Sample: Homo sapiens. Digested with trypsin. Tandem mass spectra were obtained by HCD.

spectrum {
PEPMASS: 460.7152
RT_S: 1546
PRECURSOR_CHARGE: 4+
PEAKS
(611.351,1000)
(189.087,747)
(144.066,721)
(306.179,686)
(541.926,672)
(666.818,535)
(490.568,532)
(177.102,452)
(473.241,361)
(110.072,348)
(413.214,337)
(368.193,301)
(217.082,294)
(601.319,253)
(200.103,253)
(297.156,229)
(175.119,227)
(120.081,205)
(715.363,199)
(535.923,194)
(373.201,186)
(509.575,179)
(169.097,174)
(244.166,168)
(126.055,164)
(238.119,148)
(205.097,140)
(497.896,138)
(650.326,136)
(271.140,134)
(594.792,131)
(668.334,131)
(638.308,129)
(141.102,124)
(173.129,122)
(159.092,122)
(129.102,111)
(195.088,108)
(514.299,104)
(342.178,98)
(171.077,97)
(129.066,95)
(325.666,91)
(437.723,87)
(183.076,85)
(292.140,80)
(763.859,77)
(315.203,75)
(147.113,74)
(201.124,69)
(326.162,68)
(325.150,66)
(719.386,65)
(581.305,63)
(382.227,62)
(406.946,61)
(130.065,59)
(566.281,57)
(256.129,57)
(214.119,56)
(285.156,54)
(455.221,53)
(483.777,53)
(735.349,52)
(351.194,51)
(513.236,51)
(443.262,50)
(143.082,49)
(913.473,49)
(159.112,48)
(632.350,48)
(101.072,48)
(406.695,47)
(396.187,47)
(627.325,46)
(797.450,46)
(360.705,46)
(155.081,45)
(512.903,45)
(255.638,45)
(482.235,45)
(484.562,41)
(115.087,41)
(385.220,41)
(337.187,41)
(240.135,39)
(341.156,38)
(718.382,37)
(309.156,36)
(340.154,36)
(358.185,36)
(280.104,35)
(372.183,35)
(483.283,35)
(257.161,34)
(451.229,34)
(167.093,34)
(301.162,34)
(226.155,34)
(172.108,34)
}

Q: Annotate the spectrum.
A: 110.072 [immonium H]; 159.092 [immonium W]; 175.119 [y1]; 189.087 [a2]; 217.082 [b2]; 238.119 [internal-TPG-H2O]; 256.129 [internal-TPG]; 292.140 [internal-PGH]; 373.201 [y6++]; 406.695 [y15++++]; 406.946 [y15++++ isotope]; 437.723 [y7++]; 473.241 [y8++]; 490.568 [y13+++]; 509.575 [y14+++]; 541.926 [y15+++]; 566.281 [y9++]; 594.792 [y10++]; 627.325 [y5-NH3]; 638.308 [y11++]; 666.818 [y12++]; 735.349 [y13++]; 763.859 [y14++]

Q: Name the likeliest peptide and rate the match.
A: DTPGHGSGWAETPRTDR
Confidence in the match: 0.99